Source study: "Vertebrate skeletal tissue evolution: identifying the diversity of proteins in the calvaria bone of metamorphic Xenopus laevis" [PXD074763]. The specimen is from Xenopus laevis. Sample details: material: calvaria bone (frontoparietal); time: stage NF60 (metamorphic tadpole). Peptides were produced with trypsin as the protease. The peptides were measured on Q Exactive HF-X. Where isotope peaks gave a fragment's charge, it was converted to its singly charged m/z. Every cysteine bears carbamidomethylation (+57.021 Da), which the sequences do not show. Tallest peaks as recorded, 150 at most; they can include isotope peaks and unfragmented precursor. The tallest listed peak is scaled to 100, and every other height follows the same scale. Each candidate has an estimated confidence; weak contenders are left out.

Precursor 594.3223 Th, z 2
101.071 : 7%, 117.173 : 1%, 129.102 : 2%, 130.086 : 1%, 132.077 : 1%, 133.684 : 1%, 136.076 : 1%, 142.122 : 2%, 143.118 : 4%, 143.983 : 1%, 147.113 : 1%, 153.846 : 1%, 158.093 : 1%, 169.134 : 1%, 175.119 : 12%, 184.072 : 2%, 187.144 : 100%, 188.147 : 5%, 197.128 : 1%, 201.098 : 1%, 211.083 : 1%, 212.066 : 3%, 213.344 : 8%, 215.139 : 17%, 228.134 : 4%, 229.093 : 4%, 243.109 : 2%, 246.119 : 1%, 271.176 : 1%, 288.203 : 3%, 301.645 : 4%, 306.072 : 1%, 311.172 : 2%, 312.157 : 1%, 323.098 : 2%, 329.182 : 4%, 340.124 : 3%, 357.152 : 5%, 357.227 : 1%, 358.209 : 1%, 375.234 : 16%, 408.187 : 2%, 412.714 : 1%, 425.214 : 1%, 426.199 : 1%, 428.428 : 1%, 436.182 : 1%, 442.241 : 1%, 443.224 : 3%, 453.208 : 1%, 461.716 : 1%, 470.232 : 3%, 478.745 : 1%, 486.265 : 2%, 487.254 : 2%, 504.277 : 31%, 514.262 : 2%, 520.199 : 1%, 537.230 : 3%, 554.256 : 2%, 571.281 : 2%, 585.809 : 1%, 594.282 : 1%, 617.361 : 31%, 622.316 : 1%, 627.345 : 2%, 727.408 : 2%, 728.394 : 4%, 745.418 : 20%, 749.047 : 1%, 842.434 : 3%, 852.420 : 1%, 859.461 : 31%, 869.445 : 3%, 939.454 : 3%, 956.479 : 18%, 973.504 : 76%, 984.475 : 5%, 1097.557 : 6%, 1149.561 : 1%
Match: TLNNQIESIR
Confidence: secure, 99%
Calculated monoisotopic mass: 1186.6306 Da; Share of listed intensity explained: 85%; Backbone bonds with an ion: 8 of 9; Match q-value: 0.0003; Residues whose order the peaks leave open: T1-L2
Assigned peaks: 175.119 -> y1, 288.203 -> y2, 375.234 -> y3, 504.277 -> y4, 617.361 -> y5, 745.418 -> y6, 859.461 -> y7, 973.504 -> y8, 487.254 -> y8^2, 215.139 -> b2, 329.182 -> b3, 443.224 -> b4, 571.281 -> b5, 158.093 -> y1-17, 271.176 -> y2-17, 357.227 -> y3-18, 358.209 -> y3-17, 486.265 -> y4-18, 727.408 -> y6-18, 728.394 -> y6-17, 842.434 -> y7-17, 956.479 -> y8-17, 478.745 -> y8-17^2, 197.128 -> b2-18, 311.172 -> b3-18, 312.157 -> b3-17, 425.214 -> b4-18, 426.199 -> b4-17, 554.256 -> b5-17, 187.144 -> a2, 585.809 -> precursor-17^2, 201.098 -> internal NN-28, 228.134 -> internal LN, 229.093 -> internal NN, 243.109 -> internal NQ, 357.152 -> internal NNQ, 470.232 -> internal LNNQ, 101.071 -> immonium Q, 188.147 -> a2 isotope